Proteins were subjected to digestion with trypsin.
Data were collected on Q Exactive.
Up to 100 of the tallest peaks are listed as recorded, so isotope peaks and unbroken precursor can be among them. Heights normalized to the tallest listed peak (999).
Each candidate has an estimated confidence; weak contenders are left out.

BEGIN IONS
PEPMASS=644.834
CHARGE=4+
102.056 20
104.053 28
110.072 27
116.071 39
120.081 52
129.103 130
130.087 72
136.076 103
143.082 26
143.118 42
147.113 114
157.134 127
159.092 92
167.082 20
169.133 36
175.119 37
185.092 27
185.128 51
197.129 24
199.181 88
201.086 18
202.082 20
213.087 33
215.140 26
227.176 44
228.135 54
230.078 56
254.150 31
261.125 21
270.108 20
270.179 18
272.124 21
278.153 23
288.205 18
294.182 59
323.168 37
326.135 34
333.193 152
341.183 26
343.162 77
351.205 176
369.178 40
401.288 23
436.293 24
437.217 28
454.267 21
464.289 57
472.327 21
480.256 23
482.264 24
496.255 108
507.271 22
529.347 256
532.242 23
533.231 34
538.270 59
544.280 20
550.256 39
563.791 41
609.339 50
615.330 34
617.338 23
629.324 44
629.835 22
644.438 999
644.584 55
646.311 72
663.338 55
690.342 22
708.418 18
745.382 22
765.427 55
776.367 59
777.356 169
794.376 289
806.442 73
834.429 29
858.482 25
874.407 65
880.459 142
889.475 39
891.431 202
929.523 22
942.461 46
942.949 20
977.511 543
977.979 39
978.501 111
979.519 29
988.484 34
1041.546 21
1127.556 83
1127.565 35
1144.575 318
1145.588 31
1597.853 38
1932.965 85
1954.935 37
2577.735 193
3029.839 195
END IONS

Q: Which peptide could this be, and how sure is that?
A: QHFHIMPPVGLLNDPN(deam)GVIYWK (very strong, 99%)

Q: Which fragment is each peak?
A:
* 147.113 = y1
* 333.193 = y2
* 496.255 = y3
* 609.339 = y4
* 765.427 = y6
* 880.459 = y7
* 977.511 = y8
* 745.382 = y13++
* 550.256 = b4
* 663.338 = b5
* 794.376 = b6
* 891.431 = b7
* 988.484 = b8
* 544.280 = b9++
* 1144.575 = b10
* 129.103 = y1-H2O
* 130.087 = y1-NH3
* 532.242 = b4-H2O
* 533.231 = b4-NH3
* 323.168 = b5-H2O++
* 776.367 = b6-H2O
* 777.356 = b6-NH3
* 874.407 = b7-NH3
* 437.217 = b7-H2O++
* 1127.556 = b10-NH3
* 563.791 = b10-H2O++
* 169.133 = internal PV-CO
* 185.092 = internal DP-CO
* 197.129 = internal PV
* 199.181 = internal LL-CO
* 202.082 = internal ND-CO
* 213.087 = internal DP
* 227.176 = internal LL
* 228.135 = internal LN
* 230.078 = internal ND
* 254.150 = internal PVG
* 270.108 = internal PN(deam)G
* 272.124 = internal N(deam)GV
* 294.182 = internal PPV
* 343.162 = internal LND
* 351.205 = internal PPVG
* 369.178 = internal PN(deam)GV
* 464.289 = internal PPVGL
* 482.264 = internal PN(deam)GVI
* 104.053 = imm M
* 110.072 = imm H
* 120.081 = imm F
* 136.076 = imm Y
* 159.092 = imm W
* 1145.588 = b10 13C

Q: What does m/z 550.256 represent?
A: m/z: 550.256 | Ion: b4 | Description: the first 4 residues (QHFH), charge 1+

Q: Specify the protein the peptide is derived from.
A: Sucrose-6-phosphate hydrolase (sacA, P07819), residues 30 to 51.